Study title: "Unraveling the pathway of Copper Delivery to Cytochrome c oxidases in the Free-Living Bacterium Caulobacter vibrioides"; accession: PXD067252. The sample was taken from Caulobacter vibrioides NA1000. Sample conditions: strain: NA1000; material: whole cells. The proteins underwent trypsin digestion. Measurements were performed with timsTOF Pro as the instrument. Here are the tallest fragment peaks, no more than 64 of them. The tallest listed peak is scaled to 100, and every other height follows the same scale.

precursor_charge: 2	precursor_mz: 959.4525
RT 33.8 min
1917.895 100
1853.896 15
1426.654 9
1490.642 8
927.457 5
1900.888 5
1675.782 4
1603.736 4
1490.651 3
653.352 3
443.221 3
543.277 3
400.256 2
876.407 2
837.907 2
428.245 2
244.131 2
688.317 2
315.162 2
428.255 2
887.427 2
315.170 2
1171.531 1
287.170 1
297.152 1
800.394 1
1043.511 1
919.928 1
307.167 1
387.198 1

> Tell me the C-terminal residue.
R, that is, arginine.

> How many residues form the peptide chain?
The peptide has 18 residues.

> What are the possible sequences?
SGVAIN[+0.9840]GFEGGQM[+15.9949]PLHMR (near certain)

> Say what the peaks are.
  244.131 b3
  287.170 a4
  297.152 b4-H2O
  315.170 b4
  400.256 a5
  428.255 b5
  443.221 y3
  543.277 b6
  653.352 y5
  688.317 y12++
  800.394 y6
  876.407 b9
  887.427 y16++
  927.457 p-CH4SO++
  1171.531 y10
  1426.654 y13-CH4SO
  1490.651 y13
  1603.736 y14
  1917.895 p

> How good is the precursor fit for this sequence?
Since the calculated m/z is 959.4509, the error works out to +1.6 ppm.